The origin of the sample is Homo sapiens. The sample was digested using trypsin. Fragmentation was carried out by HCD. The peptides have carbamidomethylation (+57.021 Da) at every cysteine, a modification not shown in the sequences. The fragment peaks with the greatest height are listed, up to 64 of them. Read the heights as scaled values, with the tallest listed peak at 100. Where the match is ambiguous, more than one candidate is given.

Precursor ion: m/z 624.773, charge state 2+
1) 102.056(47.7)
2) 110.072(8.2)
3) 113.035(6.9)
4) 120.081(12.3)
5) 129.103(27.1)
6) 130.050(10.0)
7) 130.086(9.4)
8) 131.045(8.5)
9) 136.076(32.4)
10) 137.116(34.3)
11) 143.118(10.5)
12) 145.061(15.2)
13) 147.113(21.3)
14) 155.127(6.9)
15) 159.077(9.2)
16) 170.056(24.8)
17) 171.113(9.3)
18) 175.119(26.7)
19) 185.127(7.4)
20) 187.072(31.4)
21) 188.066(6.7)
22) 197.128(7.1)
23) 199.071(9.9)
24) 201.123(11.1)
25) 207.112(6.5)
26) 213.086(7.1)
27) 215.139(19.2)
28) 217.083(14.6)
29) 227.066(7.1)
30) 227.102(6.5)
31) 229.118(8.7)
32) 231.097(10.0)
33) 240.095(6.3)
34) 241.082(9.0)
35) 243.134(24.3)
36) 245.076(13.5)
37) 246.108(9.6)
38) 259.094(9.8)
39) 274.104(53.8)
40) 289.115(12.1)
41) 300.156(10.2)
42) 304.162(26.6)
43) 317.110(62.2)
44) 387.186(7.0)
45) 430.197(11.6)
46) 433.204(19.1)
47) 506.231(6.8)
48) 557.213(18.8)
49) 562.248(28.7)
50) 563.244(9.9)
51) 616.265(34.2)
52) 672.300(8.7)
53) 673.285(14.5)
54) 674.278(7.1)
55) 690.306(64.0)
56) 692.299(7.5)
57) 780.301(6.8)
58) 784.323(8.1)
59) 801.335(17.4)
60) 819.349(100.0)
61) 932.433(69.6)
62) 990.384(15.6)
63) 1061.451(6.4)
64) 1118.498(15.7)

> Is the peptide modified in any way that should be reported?
Yes, record carbamylation on the N-terminus.

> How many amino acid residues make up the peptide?
Residues: 10.

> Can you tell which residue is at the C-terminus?
Residue: arginine (R).

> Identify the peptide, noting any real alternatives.
  (+43.01)-SGELEQEEER 0.99

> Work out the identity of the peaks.
175.12 = y1, 304.16 = y2, 433.20 = y3, 562.25 = y4, 690.31 = y5, 819.35 = y6, 932.43 = y7, 1118.50 = y9, 131.05 = b1, 188.07 = b2, 317.11 = b3, 430.20 = b4, 672.30 = y5-H2O, 673.29 = y5-NH3, 801.34 = y6-H2O, 170.06 = b2-H2O, 289.12 = a3, 159.08 = GE-CO internal, 187.07 = GE internal, 215.14 = EL-CO internal, 231.10 = EE-CO internal, 241.08 = EE-H2O internal, 243.13 = EL internal, 259.09 = EE internal, 300.16 = GEL internal, 102.06 = Imm-E

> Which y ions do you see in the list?
y1, y2, y3, y4, y5, y6, y7 and y9.